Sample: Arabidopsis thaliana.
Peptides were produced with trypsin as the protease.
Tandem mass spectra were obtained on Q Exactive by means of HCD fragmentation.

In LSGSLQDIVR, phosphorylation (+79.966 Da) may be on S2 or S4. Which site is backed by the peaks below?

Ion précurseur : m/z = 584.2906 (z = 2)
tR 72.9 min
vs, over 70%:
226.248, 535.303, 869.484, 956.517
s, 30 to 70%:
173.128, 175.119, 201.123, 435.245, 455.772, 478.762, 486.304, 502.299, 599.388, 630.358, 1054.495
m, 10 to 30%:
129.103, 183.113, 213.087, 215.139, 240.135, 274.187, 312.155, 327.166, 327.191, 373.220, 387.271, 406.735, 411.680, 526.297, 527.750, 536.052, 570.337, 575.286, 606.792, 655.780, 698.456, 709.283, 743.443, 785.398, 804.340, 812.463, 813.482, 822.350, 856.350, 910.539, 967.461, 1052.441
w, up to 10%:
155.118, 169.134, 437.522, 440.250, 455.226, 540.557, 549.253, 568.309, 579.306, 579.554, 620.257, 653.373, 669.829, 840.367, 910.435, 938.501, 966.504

S4 is the modified position, so the peptide reads LSGS(+79.97)LQDIVR. What is seen for b2 at 201.123, y7 at 910.435 and y8 at 967.461 fits S4 and does not fit S2.

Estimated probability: 0.99
Peaks accounted for: 175.119 is y1, 274.187 is y2, 387.271 is y3, 502.299 is y4, 630.358 is y5, 743.443 is y6, 910.435 is y7, 967.461 is y8, 1054.495 is y9, 527.750 is y9²⁺, 201.123 is b2, 812.463 is y7-H3PO4, 406.735 is y7-H3PO4²⁺, 869.484 is y8-H3PO4, 435.245 is y8-H3PO4²⁺, 956.517 is y9-H3PO4, 478.762 is y9-H3PO4²⁺, 183.113 is b2-H2O, 240.135 is b3-H2O, 327.166 is b4-H3PO4, 440.250 is b5-H3PO4, 568.309 is b6-H3PO4, 173.128 is a2, 535.303 is p-H3PO4²⁺, 575.286 is p-H2O²⁺